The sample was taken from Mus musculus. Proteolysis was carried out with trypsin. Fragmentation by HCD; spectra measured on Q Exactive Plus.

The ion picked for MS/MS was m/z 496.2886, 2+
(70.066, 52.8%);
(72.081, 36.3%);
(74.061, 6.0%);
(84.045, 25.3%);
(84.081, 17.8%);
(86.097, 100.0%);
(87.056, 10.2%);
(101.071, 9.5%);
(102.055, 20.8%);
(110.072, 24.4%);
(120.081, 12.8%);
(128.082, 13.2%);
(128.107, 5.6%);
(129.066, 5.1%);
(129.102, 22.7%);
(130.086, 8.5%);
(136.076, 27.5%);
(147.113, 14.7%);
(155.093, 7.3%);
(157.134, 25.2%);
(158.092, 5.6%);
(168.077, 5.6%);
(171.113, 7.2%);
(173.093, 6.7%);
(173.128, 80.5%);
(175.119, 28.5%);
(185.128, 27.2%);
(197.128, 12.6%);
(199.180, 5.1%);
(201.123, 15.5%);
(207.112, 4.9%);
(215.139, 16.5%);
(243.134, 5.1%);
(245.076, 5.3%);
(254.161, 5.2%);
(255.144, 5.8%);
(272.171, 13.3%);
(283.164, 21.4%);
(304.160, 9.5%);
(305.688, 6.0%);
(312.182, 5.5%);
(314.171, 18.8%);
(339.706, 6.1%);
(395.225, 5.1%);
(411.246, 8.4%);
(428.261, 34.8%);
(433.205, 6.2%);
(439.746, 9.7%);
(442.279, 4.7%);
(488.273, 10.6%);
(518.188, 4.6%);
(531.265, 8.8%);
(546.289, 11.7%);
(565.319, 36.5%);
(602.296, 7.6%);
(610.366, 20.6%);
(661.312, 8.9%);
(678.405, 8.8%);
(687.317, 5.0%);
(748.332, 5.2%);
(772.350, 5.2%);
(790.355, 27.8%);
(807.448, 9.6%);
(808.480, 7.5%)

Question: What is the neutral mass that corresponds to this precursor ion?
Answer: Computed: 990.563 Da. Method: (m/z − 1.00728) × 2.

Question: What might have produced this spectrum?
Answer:
#1 LAEIHGVPR | confident, 99%

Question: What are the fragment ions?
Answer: 175.119 is y1+ | 272.171 is y2+ | 428.261 is y4+ | 565.319 is y5+ | 283.164 is y5++ | 678.405 is y6+ | 339.706 is y6++ | 807.448 is y7+ | 439.746 is y8++ | 185.128 is b2+ | 314.171 is b3+ | 158.092 is y1-NH3+ | 254.161 is y2-H2O+ | 255.144 is y2-NH3+ | 395.225 is y7-H2O++ | 157.134 is a2+ | 197.128 is internal VP | 215.139 is internal EI-CO | 243.134 is internal EI | 70.066 is immonium P | 72.081 is immonium V | 84.045 is immonium E-H2O | 86.097 is immonium L/I | 102.055 is immonium E | 110.072 is immonium H

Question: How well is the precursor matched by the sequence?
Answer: m/z calculated: 496.2878. Resulting error: +1.6 ppm.